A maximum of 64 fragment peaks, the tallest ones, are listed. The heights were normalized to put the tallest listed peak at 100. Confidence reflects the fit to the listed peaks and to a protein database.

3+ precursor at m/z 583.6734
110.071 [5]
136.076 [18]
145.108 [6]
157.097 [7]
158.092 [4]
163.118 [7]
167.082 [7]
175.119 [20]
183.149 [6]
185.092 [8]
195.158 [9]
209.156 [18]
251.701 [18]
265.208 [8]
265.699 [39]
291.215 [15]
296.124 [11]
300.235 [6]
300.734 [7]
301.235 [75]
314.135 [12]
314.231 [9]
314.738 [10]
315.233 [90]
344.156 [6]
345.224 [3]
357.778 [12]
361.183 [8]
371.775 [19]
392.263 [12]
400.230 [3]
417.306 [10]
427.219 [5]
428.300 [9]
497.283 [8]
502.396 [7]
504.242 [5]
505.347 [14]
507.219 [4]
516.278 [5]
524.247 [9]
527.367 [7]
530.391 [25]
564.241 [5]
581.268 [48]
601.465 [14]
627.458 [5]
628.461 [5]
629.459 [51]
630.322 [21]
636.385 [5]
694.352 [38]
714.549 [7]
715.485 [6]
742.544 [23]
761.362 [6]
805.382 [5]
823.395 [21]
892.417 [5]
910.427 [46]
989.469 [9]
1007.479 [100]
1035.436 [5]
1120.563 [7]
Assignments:
* 136.076 = immonium Y
* 145.108 = tag ion
* 157.097 = int. PS-28
* 158.092 = y1-17
* 167.082 = int. PS-18
* 175.119 = y1
* 185.092 = int. PS
* 209.156 = b1^2
* 265.699 = b2^2
* 296.124 = int. PSE-18
* 314.135 = int. PSE
* 315.233 = b3^2
* 344.156 = y3-17
* 361.183 = y3
* 371.775 = b4^2
* 417.306 = b1
* 427.219 = int. IPSE
* 502.396 = a2
* 504.242 = y9^2
* 507.219 = y4-17
* 524.247 = y4
* 530.391 = b2
* 564.241 = y5-17
* 581.268 = y5
* 601.465 = a3
* 629.459 = b3
* 694.352 = y6
* 714.549 = a4
* 742.544 = b4
* 805.382 = y7-18
* 823.395 = y7
* 892.417 = y8-18
* 910.427 = y8
* 989.469 = y9-18
* 1007.479 = y9
* 1120.563 = y10
Matches:
1) (itraq4)-K(itraq4)LVIPSELGYGER (99%)
Chemical formula: C74[13C]6H133N19[15N]2O22; Error: -5.3 ppm; Intensity explained: 70%; Cleavages seen: 11 of 12; Protein's organism: Mus musculus; Neutral mass: 1747.998 Da

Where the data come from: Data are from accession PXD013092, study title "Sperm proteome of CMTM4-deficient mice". Origin (species): Mus musculus. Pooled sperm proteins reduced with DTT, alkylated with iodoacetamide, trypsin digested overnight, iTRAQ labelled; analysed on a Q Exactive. The sample: material: sperm; itraq mix: Cmtm4 knockout and wild type. Protease for the digest: trypsin. The mass spectrometer was Q Exactive.